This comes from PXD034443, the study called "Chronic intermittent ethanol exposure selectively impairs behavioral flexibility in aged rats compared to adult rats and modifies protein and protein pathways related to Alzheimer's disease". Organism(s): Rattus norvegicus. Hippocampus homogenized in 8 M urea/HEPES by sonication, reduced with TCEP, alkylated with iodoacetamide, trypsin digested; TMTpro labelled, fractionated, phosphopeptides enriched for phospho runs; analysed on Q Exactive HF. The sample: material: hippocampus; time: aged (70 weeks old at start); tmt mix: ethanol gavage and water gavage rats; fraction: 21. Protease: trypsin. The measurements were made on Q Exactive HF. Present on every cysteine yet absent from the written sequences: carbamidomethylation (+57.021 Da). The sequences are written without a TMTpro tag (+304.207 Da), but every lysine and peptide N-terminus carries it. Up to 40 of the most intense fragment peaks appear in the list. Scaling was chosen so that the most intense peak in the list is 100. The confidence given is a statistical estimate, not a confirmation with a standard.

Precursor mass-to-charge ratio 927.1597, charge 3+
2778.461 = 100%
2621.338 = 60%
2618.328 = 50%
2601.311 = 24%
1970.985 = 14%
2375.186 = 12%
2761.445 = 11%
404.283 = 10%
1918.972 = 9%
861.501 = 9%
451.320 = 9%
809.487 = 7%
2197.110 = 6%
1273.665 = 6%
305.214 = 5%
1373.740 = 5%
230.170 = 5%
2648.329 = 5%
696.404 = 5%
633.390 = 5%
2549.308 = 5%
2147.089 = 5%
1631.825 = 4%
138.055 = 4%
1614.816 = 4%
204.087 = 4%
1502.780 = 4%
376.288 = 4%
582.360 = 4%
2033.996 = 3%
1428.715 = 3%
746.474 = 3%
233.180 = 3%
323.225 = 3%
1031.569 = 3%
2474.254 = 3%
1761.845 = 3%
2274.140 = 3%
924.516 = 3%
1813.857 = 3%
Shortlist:
#1 VTQLDSTVEEVSLQDINMK plus a sodium ion in place of a proton (+21.982 Da), site not determined: fairly confident, 90%
Protein match: Wiskott-Aldrich syndrome protein family member (Wasf3, M0R7F3)
Peak labels: b15 at 1970.985, b1 at 404.283, y14 at 1918.972, b5 at 861.501, y1 at 451.320, y4 at 809.487, whole tag at 305.214, y3 at 696.404, b3 at 633.390, y16 at 2147.089, y11 at 1631.825, b12 at 1614.816, y10 at 1502.780, a1 at 376.288, y2 at 582.360, y15 at 2033.996, b10 at 1428.715, b4 at 746.474, b7-H2O at 1031.569, y5 at 924.516